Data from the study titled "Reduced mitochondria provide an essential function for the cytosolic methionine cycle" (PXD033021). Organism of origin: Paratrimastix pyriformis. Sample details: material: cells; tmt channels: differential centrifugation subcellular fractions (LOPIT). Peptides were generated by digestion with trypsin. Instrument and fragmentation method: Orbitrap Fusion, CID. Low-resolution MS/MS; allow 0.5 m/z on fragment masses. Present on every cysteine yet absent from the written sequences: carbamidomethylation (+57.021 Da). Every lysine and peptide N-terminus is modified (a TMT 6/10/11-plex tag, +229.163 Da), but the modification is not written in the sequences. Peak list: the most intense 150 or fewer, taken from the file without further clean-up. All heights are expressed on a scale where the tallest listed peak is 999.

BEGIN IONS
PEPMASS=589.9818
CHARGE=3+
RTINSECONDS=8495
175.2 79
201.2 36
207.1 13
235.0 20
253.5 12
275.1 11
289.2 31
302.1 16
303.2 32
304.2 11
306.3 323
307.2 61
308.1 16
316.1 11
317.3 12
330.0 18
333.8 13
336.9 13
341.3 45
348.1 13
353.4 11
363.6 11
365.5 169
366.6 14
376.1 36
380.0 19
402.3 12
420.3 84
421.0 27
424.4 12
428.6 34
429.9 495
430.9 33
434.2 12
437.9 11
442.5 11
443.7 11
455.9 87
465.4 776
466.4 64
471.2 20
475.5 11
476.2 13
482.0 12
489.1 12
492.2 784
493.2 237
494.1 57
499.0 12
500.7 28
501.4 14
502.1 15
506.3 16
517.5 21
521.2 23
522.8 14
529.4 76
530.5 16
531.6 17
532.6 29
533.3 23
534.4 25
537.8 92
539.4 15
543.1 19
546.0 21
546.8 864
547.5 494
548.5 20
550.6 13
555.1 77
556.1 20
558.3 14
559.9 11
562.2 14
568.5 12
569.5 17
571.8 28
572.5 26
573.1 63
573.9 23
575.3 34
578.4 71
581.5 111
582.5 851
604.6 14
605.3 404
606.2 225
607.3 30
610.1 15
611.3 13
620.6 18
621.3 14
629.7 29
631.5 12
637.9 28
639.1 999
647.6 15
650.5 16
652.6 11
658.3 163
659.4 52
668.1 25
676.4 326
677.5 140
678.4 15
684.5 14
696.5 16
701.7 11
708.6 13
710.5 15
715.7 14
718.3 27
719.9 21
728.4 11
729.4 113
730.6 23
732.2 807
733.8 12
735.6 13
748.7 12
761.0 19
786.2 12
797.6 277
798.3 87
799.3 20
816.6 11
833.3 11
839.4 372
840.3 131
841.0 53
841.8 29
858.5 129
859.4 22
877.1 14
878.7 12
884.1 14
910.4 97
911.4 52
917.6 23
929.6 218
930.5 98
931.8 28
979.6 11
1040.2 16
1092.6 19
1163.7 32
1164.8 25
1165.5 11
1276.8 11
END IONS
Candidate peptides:
1) SIVEAEAYALWMR (prob. 99%)
Molecular formula: C78[13C]4H127N18[15N]O22S | Intensity explained: 74% | Bond coverage: 9 of 12
Annotated peaks:
| m/z | ion |
|---|---|
| 175.2 | y1 +R |
| 306.3 | y2 +M |
| 492.2 | y3 +W |
| 605.3 | y4 +L |
| 303.2 | y4 2+ |
| 676.4 | y5 +A |
| 839.4 | y6 +Y |
| 420.3 | y6 2+ |
| 910.4 | y7 +A |
| 455.9 | y7 2+ |
| 529.4 | b3 +SIV |
| 729.4 | b5 +EA |
| 365.5 | b5 2+ |
| 858.5 | b6 +E |
| 429.9 | b6 2+ |
| 929.6 | b7 +A |
| 465.4 | b7 2+ |
| 546.8 | b8 2+ +Y |
| 1163.7 | b9 +A |
| 582.5 | b9 2+ |
| 639.1 | b10 2+ +L |
| 732.2 | b11 2+ +W |
| 797.6 | b12 2+ +M |
| 537.8 | b8-H2O 2+ |
| 289.2 | a1 |
| 658.3 | b4 or y5-H2O |
| 493.2 | y3 13C |
| 530.5 | b3 13C |
| 677.5 | y5 13C |
| 840.3 | y6 13C |
| 859.4 | b6 13C |
| 911.4 | y7 13C |
| 930.5 | b7 13C |
| 1164.8 | b9 13C |